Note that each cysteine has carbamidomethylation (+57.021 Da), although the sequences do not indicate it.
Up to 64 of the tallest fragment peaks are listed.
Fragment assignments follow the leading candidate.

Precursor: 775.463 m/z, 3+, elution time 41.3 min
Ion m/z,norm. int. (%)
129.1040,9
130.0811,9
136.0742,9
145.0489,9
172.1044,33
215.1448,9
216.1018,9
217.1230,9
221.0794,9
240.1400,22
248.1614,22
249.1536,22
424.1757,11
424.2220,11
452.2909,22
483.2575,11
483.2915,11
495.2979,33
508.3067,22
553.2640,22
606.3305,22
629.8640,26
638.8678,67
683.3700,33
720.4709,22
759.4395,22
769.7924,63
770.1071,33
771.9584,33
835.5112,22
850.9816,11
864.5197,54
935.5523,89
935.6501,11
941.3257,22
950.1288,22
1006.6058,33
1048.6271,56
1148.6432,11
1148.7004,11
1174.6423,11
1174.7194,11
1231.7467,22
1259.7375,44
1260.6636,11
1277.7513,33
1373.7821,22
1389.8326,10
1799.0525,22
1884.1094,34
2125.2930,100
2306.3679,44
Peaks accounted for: y(2) (248.1614), y(4) (508.3067), y(6) (720.4709), y(8) (864.5197), y(9) (935.5523), y(10) (1048.6271), y(15)++ (771.9584), y(18) (1884.1094), y(19)++ (1006.6058), y(20) (2125.2930), b(6) (683.3700), b(12)++ (638.8678), b(13) (1389.8326), b(15)++ (759.4395), b(4)-NH3 (424.2220), b(5)-NH3 (553.2640), b(12)-H2O++ (629.8640), b(17)-NH3++ (850.9816), b(18)-H2O (1799.0525), precursor-NH3+++ (769.7924)
Shortlist:
1. QALQELVRPAAVIAGSIVFLTK (very high)
PTMs: none | Molecular formula: C107H182N28O29 | Monoisotopic mass: 2323.3628 Da | Bond coverage: 12 of 21 | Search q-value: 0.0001 | Measured neutral mass: 2323.367 Da

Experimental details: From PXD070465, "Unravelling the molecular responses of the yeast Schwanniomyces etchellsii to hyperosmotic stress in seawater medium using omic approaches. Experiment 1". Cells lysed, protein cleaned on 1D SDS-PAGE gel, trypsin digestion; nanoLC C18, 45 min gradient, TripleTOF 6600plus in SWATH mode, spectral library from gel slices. The sample: organism: Schwanniomyces etchellsii; strain: CECT 11406; material: yeast cells. Protease for the digest: trypsin. The instrument was TripleTOF 6600+.